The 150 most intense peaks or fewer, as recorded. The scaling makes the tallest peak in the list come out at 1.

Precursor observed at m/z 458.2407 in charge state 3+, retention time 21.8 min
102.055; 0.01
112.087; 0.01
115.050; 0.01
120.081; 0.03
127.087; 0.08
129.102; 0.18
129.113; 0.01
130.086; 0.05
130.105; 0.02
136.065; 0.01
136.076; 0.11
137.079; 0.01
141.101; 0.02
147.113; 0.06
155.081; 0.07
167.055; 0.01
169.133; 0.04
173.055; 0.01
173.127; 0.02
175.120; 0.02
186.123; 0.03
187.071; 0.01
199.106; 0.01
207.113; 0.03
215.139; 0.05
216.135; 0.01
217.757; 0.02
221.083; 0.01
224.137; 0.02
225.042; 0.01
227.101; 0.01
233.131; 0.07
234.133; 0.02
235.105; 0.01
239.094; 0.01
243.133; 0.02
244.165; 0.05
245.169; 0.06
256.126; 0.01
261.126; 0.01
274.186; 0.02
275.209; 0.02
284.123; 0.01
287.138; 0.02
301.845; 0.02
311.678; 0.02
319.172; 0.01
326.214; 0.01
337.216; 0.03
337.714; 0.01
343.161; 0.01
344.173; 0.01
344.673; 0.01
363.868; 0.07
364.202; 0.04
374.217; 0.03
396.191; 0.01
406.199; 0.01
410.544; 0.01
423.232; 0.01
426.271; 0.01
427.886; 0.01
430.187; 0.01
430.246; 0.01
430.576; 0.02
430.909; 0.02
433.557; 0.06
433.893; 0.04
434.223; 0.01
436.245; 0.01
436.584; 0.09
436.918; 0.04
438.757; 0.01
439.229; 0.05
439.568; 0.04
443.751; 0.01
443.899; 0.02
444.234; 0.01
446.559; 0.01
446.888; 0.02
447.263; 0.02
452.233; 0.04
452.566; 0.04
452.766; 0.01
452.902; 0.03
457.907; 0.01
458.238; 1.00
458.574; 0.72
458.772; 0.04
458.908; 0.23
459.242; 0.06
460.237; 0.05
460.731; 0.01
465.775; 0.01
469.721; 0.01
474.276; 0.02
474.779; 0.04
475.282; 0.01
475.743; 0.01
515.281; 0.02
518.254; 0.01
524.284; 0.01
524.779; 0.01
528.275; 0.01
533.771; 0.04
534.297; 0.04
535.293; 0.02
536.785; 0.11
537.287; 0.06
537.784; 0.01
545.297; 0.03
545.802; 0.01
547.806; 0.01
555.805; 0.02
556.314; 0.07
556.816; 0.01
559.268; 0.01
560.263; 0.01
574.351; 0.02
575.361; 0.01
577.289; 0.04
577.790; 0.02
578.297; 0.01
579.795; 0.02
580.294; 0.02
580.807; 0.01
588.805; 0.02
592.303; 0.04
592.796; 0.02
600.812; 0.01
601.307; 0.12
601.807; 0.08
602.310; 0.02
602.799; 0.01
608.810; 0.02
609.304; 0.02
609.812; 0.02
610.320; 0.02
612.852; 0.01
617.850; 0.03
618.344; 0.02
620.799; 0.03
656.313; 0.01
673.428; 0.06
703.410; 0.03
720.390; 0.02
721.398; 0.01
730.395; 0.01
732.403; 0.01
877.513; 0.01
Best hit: GPEGERPARFTR, fairly confident, 90%
Precursor mass error: -0.3 ppm
Cleavages seen: 6 of 11
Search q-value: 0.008
Precursor neutral mass: 1371.700 Da
Annotated peaks: 102.06 = imm E, 112.09 = imm R-NH3, 120.08 = imm F, 127.09 = a2, 129.11 = imm R, 155.08 = b2, 175.12 = y1, 256.13 = a3, 284.12 = b3, 363.87 = y9+++, 364.20 = y9+++ 13C, 374.22 = y6++, 423.23 = y3, 439.23 = y11+++, 439.57 = y11+++ 13C, 443.75 = y7-NH3++, 452.23 = prec-H2O+++, 452.57 = prec-NH3+++, 452.90 = prec-NH3+++ 13C, 458.24 = prec+++, 458.57 = prec+++ 13C, 458.91 = prec+++ 13C2, 459.24 = prec+++ 13C3, 475.74 = b9++, 536.79 = y9-NH3++, 537.29 = y9-NH3++ 13C, 537.78 = y9-NH3++ 13C2, 545.30 = y9++, 545.80 = y9++ 13C, 600.81 = y10-H2O++, 601.31 = y10-NH3++, 601.81 = y10-NH3++ 13C, 602.31 = y10-NH3++ 13C2, 609.81 = y10++, 730.40 = y6-NH3

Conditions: In terms of species, the sample is from Mus musculus. Sample conditions: strain: NRAS-mutated mouse melanoma cells; material: cultured melanoma cells; medium: HAM F-12 with 10% fetal bovine serum; extract: anti-ARAF immunoprecipitation, on-bead tryptic digest. The protein sample was treated with trypsin for digestion. Peptides were fragmented with HCD and the spectra were recorded on Q Exactive HF-X.